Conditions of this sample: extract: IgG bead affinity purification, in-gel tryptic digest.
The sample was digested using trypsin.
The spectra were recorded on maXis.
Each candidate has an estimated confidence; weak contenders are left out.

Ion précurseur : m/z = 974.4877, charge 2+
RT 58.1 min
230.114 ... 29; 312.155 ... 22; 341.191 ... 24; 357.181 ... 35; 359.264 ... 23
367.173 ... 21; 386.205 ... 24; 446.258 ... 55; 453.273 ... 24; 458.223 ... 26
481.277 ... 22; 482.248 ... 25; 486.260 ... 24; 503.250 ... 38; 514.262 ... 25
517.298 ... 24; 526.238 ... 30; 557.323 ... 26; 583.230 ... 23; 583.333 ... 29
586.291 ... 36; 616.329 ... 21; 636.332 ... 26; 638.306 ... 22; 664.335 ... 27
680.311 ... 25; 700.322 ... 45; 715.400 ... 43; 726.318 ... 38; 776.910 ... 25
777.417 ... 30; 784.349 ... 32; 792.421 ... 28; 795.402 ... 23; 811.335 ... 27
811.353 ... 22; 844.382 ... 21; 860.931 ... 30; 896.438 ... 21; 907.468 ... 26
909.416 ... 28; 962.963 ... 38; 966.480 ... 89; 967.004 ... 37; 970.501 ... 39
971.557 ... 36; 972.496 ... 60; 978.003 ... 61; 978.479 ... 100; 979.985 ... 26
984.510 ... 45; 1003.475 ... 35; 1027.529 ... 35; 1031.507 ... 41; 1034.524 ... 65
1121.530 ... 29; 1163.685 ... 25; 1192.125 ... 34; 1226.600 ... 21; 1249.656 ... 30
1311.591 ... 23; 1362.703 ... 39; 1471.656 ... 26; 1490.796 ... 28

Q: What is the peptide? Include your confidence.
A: LDQTQNTIQELM(ox)AELGK
Match confidence: 0.99

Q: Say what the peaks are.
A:
y4	446.258
y5	517.298
y6	664.335
y7	777.417
y9	1034.524
y12	1362.703
b3	357.181
b4	458.223
b5	586.291
b6	700.322
y16-NH3^2+	909.416
b7-NH3	784.349
b8-H2O	896.438

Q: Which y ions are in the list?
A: y4, y5, y6, y7, y9 and y12.

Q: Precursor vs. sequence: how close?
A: The theoretical value, m/z 974.4882, yields a relative error of -0.5 ppm.